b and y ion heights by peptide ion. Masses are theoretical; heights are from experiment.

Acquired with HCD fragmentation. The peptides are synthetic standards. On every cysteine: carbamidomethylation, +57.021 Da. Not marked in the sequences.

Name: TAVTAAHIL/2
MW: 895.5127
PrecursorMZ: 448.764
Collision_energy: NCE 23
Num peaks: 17
132.102 4 y1
173.092 86 b2
245.186 2 y2
272.160 25 b3
326.674 2 b7²⁺
362.721 24 y7²⁺
373.208 6 b4
382.245 7 y3
383.216 3 b8²⁺
398.240 1 y8²⁺
444.245 1 b5
453.282 11 y4
524.319 26 y5
625.367 100 y6
652.341 4 b7
724.435 92 y7
795.472 8 y8

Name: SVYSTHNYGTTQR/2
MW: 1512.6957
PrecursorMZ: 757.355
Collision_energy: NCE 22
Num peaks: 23
175.119 8 y1
187.108 8 b2
303.178 3 y2
350.171 10 b3
404.225 4 y3
437.203 3 b4
488.733 11 y8²⁺
505.273 2 y4
539.257 11 y9²⁺
562.294 25 y5
582.773 29 y10²⁺
664.305 100 y11²⁺
675.310 23 b6
725.358 19 y6
789.353 17 b7
839.401 44 y7
952.416 15 b8
976.460 34 y8
1009.437 3 b9
1077.507 14 y9
1110.485 2 b10
1164.539 15 y10
1327.603 6 y11

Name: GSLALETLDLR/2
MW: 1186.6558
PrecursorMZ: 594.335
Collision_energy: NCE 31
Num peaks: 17
145.061 3 b2
175.119 33 y1
258.145 37 b3
288.203 62 y2
329.182 49 b4
403.230 15 y3
430.248 4 y7²⁺
442.266 8 b5
516.314 13 y4
522.308 3 y9²⁺
571.309 2 b6
617.362 56 y5
672.356 2 b7
746.404 100 y6
859.488 91 y7
930.525 58 y8
1043.609 3 y9